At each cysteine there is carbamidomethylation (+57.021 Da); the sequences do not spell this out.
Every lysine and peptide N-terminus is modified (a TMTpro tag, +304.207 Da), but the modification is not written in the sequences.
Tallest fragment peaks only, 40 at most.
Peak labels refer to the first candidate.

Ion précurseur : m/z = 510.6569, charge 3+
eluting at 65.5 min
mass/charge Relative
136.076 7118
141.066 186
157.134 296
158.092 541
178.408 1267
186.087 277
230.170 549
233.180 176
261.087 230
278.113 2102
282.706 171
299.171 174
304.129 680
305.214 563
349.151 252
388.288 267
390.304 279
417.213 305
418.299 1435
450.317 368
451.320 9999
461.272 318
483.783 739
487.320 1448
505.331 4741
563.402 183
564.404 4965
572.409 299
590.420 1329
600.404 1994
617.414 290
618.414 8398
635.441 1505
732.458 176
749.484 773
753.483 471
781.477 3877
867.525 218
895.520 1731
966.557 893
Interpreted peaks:
451.320,y1 +K
564.404,y2 +L
282.706,y2(2+)
635.441,y3 +A
749.484,y4 +N
418.299,b1 +L
505.331,b2 +S
618.414,b3 +I
781.477,b4 +Y
895.520,b5 +N
966.557,b6 +A
732.458,y4-NH3
487.320,b2-H2O
600.404,b3-H2O
390.304,a1
590.420,a3
753.483,a4
867.525,a5
158.092,int. NA-CO
186.087,int. NA
278.113,int. YN
299.171,int. NAL
349.151,int. YNA
136.076,imm Y
305.214,tag ion
Possible sequences:
#1 LSIYNALK [near certain, 99%]
Mods: only the fixed ones | Chemical formula: C59[13C]14H122N12[15N]4O18 | Matched intensity: 90% | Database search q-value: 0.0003 | Precursor neutral mass: 1528.949 Da | Order taken from the database: none

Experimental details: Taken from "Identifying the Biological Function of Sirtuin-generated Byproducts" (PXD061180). Origin (species): Homo sapiens. The protease here was trypsin. Mass spectrometer: Orbitrap Fusion Lumos. Fragmentation method: HCD.